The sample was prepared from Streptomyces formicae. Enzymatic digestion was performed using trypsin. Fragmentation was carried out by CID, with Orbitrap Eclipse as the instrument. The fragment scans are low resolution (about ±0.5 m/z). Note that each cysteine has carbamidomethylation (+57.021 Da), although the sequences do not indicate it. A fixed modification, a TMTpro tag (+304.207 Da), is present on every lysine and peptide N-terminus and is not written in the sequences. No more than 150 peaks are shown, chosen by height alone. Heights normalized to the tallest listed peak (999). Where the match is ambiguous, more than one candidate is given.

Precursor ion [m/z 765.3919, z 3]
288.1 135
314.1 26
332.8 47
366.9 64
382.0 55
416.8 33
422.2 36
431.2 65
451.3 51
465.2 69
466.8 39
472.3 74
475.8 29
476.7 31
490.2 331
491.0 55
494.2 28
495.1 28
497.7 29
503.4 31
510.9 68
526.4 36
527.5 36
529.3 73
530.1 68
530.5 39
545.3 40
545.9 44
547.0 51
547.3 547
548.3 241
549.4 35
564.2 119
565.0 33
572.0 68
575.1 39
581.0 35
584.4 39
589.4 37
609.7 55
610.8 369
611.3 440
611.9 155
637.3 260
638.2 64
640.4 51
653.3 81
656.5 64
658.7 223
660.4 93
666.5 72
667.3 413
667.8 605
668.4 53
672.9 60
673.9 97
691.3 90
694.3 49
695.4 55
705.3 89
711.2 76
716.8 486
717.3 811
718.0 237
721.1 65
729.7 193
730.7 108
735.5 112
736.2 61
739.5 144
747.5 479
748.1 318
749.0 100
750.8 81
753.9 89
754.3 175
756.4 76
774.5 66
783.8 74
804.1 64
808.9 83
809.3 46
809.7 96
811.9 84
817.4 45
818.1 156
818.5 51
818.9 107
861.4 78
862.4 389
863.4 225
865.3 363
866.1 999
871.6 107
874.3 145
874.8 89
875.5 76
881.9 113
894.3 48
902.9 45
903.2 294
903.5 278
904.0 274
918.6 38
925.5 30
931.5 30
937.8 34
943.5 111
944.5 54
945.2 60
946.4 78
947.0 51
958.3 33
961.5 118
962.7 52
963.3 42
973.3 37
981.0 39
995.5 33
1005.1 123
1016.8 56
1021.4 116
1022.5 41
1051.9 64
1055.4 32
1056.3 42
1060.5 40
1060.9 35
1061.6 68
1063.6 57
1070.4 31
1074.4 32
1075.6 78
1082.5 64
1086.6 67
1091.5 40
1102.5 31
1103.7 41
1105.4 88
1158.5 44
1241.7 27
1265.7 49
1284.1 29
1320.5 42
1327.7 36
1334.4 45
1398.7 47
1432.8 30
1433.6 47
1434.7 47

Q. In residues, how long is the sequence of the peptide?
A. Number of residues: 19.

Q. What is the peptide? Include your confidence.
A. SATPEACQALVDSIGSDLR
Posterior probability: 0.99
Other possibilities: none

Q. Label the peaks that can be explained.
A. y(2) 288.1; y(4) 490.2; y(5) 547.3; y(6) 660.4; y(7) 747.5; y(8) 862.4; y(9) 961.5; y(12)^2+ 637.3; y(13) 1433.6; y(16)^2+ 866.1; b(3) 564.2; b(7) 1021.4; b(9)^2+ 611.3; b(10)^2+ 667.8; b(11) 1432.8; b(11)^2+ 716.8; b(13)^2+ 818.1; b(14)^2+ 874.3; b(15)^2+ 903.2; y(5) 13C 548.3; b(3) 13C 565.0; y(8) 13C 863.4; b(7) 13C 1022.5; y(13) 13C 1434.7